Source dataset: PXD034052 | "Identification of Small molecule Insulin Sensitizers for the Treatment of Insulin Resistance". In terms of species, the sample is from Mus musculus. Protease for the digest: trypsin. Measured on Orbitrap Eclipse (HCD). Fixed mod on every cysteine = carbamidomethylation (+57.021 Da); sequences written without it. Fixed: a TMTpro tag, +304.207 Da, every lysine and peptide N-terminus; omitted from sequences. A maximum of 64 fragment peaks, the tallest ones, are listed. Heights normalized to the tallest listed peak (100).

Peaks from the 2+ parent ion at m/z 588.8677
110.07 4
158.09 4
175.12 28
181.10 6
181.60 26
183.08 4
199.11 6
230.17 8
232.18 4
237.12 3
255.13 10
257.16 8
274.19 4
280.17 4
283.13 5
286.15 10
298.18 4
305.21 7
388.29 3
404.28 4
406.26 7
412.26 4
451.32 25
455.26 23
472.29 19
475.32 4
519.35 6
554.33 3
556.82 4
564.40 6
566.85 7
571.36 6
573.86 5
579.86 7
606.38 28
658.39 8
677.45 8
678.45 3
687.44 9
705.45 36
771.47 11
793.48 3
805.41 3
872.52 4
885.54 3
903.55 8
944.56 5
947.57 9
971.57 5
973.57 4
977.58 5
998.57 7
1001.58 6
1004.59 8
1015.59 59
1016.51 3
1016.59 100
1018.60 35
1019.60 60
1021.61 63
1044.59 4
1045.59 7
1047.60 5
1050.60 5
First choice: TLSVPTVR
Probability correct: 99%
PTMs: only the fixed ones | Elemental formula: C46[13C]7H94N12[15N]2O15 | Calculated mass: 1175.7199 Da | Precursor mass error: +0.8 ppm | Cleavages seen: 6 of 7 | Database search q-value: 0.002
Identified fragments:
y1-NH3 158.09
y1 175.12
y2-NH3 257.16
y2 274.19
internal-VPT-H2O 280.17
internal-VPT 298.18
tag ion 305.21
b1 406.26
y4-NH3 455.26
y4 472.29
b2 519.35
y5-NH3 554.33
y5 571.36
prec-H2O++ 579.86
b3 606.38
y6 658.39
a4 677.45
b4-H2O 687.44
b4 705.45
y7 771.47
b6-H2O 885.54
b6 903.55